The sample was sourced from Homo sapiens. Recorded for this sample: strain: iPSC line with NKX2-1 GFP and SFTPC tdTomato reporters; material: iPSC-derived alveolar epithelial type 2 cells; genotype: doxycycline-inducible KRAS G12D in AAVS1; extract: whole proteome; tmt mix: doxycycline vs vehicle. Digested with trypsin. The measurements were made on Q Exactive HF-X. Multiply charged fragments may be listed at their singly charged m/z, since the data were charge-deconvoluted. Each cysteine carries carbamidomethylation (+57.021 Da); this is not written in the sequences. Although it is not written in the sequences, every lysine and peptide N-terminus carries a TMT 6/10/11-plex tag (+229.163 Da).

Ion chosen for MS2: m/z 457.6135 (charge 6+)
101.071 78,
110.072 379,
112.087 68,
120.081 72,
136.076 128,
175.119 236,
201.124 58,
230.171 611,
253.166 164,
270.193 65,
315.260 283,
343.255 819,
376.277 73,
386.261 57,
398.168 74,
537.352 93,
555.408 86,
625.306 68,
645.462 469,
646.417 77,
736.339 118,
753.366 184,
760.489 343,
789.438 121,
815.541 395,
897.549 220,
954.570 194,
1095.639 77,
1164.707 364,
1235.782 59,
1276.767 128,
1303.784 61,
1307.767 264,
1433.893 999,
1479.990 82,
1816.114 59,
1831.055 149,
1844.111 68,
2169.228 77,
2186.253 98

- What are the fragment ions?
  175.119 y1; 645.462 y3; 760.489 y4; 897.549 y5; 954.570 y6; 1164.707 y8; 1433.893 y10; 1831.055 y14; 2186.253 y17; 343.255 b1; 555.408 b3; 1307.767 b10; 1844.111 b15; 1303.784 y9-17; 2169.228 y17-17; 315.260 a1; 1816.114 a15; 270.193 int. IR; 398.168 int. PGQD; 101.071 Imm-Q; 110.072 Imm-H; 112.087 Imm-R-17; 230.171 cleaved tag

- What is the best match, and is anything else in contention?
  ILVQARPGQDIRPIGHDIKR (99%)

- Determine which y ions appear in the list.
  y1, y3, y4, y5, y6, y8, y10, y14 and y17.

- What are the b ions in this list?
  b1, b3, b10 and b15.

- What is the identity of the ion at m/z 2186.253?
  m/z 2186.253: y17, the last 17 residues (QARPGQDIRPIGHDIKR), charge 1+.

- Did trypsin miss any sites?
  The missed-cleavage count is 1, with no cut after K19.